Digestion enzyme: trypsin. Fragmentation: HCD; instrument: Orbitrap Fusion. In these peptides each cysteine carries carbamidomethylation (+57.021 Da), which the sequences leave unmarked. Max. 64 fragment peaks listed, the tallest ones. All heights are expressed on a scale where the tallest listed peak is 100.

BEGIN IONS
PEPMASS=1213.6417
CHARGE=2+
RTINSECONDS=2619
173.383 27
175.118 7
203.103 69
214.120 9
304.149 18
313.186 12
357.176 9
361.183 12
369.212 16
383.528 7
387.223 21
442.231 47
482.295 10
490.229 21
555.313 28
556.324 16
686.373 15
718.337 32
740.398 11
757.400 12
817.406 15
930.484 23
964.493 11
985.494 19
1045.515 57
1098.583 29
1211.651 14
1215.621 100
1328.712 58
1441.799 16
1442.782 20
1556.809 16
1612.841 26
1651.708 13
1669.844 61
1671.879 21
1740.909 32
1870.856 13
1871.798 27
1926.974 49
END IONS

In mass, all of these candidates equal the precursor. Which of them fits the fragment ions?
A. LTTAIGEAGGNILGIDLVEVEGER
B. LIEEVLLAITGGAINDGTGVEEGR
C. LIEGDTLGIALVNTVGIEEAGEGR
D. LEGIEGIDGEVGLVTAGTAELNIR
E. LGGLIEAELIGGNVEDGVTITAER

Answer: A (LTTAIGEAGGNILGIDLVEVEGER). b and y ions matched in the spectrum: 20 for A, 3 for B, 2 for C, 1 for D and 1 for E.

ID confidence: almost certain, 99%
Annotation: 175.118 is y1, 361.183 is y3, 490.229 is y4, 718.337 is y6, 817.406 is y7, 930.484 is y8, 1045.515 is y9, 1215.621 is y11, 1328.712 is y12, 1441.799 is y13, 1612.841 is y15, 1669.844 is y16, 1740.909 is y17, 1926.974 is y19, 387.223 is b4, 686.373 is b7, 757.400 is b8, 985.494 is b11, 1098.583 is b12, 1211.651 is b13, 369.212 is b4-H2O, 482.295 is b5-H2O, 203.103 is int(TT)